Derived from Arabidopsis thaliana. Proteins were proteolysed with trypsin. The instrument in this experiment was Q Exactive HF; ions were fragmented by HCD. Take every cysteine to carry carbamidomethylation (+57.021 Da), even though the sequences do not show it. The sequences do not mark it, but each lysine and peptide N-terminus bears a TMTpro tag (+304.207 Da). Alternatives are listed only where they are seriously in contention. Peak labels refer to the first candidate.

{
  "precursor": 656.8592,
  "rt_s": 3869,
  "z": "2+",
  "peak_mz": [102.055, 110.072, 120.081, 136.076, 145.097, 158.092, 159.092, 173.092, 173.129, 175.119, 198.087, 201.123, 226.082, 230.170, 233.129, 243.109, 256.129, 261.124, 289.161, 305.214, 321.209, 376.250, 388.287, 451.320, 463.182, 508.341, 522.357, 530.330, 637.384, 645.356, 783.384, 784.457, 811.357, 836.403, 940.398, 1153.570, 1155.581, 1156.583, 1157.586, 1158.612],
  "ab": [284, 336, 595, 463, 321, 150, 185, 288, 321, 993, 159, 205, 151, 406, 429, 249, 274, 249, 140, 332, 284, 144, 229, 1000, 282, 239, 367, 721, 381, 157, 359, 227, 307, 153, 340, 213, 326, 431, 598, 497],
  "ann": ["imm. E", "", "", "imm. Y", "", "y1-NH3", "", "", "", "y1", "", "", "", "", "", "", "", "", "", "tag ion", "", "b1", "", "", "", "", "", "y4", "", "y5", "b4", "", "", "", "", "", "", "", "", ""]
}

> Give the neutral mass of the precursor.
First m/z − 1.00728, then × 2: 1311.704 Da.

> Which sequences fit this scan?
AYEDLLER, 99%

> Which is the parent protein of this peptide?
DNA-directed RNA polymerase subunit beta, putative (DUF630 and DUF632) (At4g35240, F4JMA6), residues 823 to 830; it is shared, with other genes numbering 4.

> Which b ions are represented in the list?
b1 and b4.

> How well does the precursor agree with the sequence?
Theoretical m/z 656.8570; mass error +3.3 ppm.

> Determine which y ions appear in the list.
y1, y4 and y5.